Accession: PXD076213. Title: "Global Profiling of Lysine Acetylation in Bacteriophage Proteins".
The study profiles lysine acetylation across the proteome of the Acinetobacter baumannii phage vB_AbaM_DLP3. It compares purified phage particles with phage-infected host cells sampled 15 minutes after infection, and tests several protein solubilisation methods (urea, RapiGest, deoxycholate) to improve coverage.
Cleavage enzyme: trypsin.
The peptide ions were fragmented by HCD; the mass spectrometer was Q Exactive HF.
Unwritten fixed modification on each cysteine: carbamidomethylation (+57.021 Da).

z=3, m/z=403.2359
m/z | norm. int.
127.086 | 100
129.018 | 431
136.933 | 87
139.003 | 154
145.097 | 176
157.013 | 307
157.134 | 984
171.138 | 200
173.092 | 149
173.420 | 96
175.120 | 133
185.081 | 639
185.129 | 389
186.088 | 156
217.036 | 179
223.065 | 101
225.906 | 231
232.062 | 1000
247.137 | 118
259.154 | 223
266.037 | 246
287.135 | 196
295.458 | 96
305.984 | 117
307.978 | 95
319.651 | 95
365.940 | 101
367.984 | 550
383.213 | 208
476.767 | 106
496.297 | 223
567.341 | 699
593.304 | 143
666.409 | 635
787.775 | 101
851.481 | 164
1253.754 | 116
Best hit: ALATGQVAIHAR (very high, 99%)
Chemical formula: C52H90N18O15
Monoisotopic mass: 1206.6833 Da
Share of listed intensity explained: 38%
Order taken from the database: A1-L2, G5-Q6, H10-A11
What each peak is: [(157.134, "a2"), (567.341, "y5"), (666.409, "y6"), (185.129, "b2"), (496.297, "y4"), (383.213, "y3"), (287.135, "TGQ internal"), (851.481, "y8"), (175.120, "y1"), (476.767, "y9^2")]